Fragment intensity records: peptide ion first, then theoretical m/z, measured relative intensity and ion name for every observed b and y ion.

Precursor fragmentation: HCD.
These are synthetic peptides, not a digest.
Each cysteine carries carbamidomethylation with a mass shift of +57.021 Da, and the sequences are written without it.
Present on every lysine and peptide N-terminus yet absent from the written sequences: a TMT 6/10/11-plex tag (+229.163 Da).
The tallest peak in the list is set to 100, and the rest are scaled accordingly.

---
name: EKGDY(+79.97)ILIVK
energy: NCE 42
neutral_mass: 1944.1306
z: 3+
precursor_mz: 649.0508
masses: [358.739, 359.213, 376.276, 387.250, 444.763, 475.344, 566.278, 588.428, 622.820, 679.362, 701.512, 716.471, 735.904, 793.970, 814.596, 888.519, 1057.626, 1131.549, 1229.674, 1244.633, 1357.717, 1470.801]
heights: [7, 10, 53, 3, 100, 52, 37, 33, 28, 25, 21, 1, 5, 2, 3, 5, 4, 2, 2, 2, 2, 1]
ion: ["b2++", "b1", "y1", "b3++", "b4++", "y2", "b5++", "y3", "b6++", "b7++", "y4", "b2", "b8++", "y9++", "y5", "b4", "y6", "b5", "y8", "b6", "b7", "b8"]

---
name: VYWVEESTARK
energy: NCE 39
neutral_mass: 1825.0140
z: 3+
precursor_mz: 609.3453
masses: [266.692, 302.211, 329.239, 352.734, 376.276, 396.250, 460.772, 492.302, 525.293, 574.827, 667.867, 678.381, 725.880, 749.399, 777.450, 791.494, 906.492, 920.536, 1035.535, 1049.579, 1148.647, 1334.727, 1497.790]
heights: [5, 11, 86, 5, 73, 90, 68, 60, 12, 17, 48, 65, 15, 100, 51, 9, 47, 9, 14, 17, 14, 8, 5]
ion: ["y2++", "y3++", "b1", "y4++", "y1", "y5++", "y6++", "b2", "y7++", "y8++", "y9++", "b3", "b10++", "y10++", "b4", "y5", "b5", "y6", "b6", "y7", "y8", "y9", "y10"]

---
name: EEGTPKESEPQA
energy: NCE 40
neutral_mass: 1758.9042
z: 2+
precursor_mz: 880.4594
masses: [218.114, 315.166, 359.213, 488.255, 545.277, 550.821, 615.343, 646.325, 658.859, 701.357, 723.380, 771.906, 835.935, 1114.594, 1229.678, 1272.663]
heights: [16, 75, 85, 77, 43, 31, 52, 100, 39, 10, 79, 22, 16, 33, 10, 7]
ion: ["y2", "y3", "b1", "b2", "b3", "b6++", "b7++", "b4", "b8++", "y11++", "b9++", "b10++", "b11++", "y8", "b7", "y10"]

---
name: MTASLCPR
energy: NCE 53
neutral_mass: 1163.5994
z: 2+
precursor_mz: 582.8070
masses: [175.119, 272.172, 361.211, 432.202, 462.258, 533.295, 545.286, 620.328, 632.318, 703.356, 733.412, 804.403]
heights: [76, 57, 78, 11, 82, 100, 6, 82, 4, 4, 3, 4]
ion: ["y1", "y2", "b1", "y3", "b2", "b3", "y4", "b4", "y5", "y6", "b5", "y7"]

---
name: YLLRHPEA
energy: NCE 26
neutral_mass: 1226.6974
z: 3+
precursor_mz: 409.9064
masses: [219.098, 316.150, 388.255, 393.234, 456.784, 505.311, 506.318, 569.832, 619.402, 775.503]
heights: [2, 21, 51, 5, 100, 6, 10, 10, 7, 17]
ion: ["y2", "y3", "b4++", "b1", "b5++", "b6++", "b2", "b7++", "b3", "b4"]